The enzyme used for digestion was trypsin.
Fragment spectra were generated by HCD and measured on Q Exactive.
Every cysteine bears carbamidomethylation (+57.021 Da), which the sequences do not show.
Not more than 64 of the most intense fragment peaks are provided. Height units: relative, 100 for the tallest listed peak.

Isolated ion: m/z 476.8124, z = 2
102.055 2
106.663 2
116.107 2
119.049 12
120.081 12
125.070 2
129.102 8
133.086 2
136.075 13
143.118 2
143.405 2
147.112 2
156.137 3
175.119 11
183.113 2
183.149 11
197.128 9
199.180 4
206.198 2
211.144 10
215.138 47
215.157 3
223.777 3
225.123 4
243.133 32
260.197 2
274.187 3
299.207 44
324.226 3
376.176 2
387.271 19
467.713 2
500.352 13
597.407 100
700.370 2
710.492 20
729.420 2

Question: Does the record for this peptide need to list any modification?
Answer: No, none to report.

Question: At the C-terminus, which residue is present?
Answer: The residue is arginine (R).

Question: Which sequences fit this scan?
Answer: ELLPLLVR (0.99)

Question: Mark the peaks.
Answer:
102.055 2 a1
106.663 2 unassigned
116.107 2 unassigned
119.049 12 unassigned
120.081 12 unassigned
125.070 2 unassigned
129.102 8 unassigned
133.086 2 unassigned
136.075 13 unassigned
143.118 2 unassigned
143.405 2 unassigned
147.112 2 unassigned
156.137 3 unassigned
175.119 11 y1
183.113 2 unassigned
183.149 11 internal-LP-28
197.128 9 unassigned
199.180 4 unassigned
206.198 2 unassigned
211.144 10 internal-LP
215.138 47 a2
215.157 3 unassigned
223.777 3 unassigned
225.123 4 b2-18
243.133 32 b2
260.197 2 unassigned
274.187 3 y2
299.207 44 y5^2
324.226 3 internal-LLP
376.176 2 unassigned
387.271 19 y3
467.713 2 unassigned
500.352 13 y4
597.407 100 y5
700.370 2 unassigned
710.492 20 y6
729.420 2 unassigned

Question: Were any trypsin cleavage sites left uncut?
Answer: Missed cleavages: none.

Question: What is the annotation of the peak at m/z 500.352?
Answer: The ion y4 gives the peak at m/z 500.352; it corresponds to the last 4 residues (LLVR), charge 1+.

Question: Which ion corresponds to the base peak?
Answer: The m/z 597.407 peak is y5, meaning the last 5 residues (PLLVR), charge 1+.

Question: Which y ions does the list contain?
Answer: y1, y2, y3, y4, y5 and y6.